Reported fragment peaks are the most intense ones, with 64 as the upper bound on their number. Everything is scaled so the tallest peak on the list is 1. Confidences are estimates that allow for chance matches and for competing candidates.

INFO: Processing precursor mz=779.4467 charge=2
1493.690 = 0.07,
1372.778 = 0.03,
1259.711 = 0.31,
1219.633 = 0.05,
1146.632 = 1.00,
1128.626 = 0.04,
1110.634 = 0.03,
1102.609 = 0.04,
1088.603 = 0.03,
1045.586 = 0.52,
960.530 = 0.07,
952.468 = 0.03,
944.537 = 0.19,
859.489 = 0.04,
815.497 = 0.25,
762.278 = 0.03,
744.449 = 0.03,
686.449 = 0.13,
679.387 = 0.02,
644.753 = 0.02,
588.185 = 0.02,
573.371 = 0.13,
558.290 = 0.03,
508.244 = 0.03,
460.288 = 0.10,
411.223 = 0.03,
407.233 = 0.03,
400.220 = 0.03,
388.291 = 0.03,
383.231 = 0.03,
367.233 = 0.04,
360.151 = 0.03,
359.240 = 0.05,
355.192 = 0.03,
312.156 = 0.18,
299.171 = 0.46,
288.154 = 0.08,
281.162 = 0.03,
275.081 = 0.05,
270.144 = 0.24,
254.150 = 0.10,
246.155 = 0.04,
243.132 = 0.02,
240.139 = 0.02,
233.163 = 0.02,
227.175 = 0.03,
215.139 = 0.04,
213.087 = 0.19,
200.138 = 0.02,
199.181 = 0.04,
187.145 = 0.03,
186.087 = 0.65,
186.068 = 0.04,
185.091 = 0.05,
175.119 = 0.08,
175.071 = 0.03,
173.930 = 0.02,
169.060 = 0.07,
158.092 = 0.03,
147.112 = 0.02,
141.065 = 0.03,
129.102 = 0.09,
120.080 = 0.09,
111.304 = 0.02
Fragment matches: {"175.119": "y1", "246.155": "y2", "359.240": "y3", "460.288": "y4", "573.371": "y5", "686.449": "y6", "815.497": "y7", "944.537": "y8", "1045.586": "y9", "1146.632": "y10", "1259.711": "y11", "186.087": "b2", "299.171": "b3", "1128.626": "y10-H2O", "169.060": "b2-NH3", "281.162": "b3-H2O", "158.092": "a2", "187.145": "int(LT-CO)", "199.181": "int(LL-CO)", "215.139": "int(LT)", "227.175": "int(LL)", "243.132": "int(EI)"}
Peptide call: ANLLTTEEILTLAR
Est. probability: 99%
Alternatives: none in contention
Mods: none | Chemical formula: C68H120N18O23 | Error: +0.9 ppm | Cleavages seen: 12 of 13 | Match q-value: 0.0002 | Residues whose order the peaks leave open: A1-N2

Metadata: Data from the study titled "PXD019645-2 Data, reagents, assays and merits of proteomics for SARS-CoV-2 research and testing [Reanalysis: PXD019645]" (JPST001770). The study provides deep-scale proteomes of cell lines used in SARS-CoV-2 research (Calu-3, Caco-2, ACE2-transfected A549 and Vero E6) and follows proteome changes in Vero E6 cells on viral infection. It also builds spectral libraries for DIA and PRM assays of SARS-CoV-2 proteins. The proteins underwent trypsin digestion. For these measurements the instrument was Orbitrap Fusion Lumos.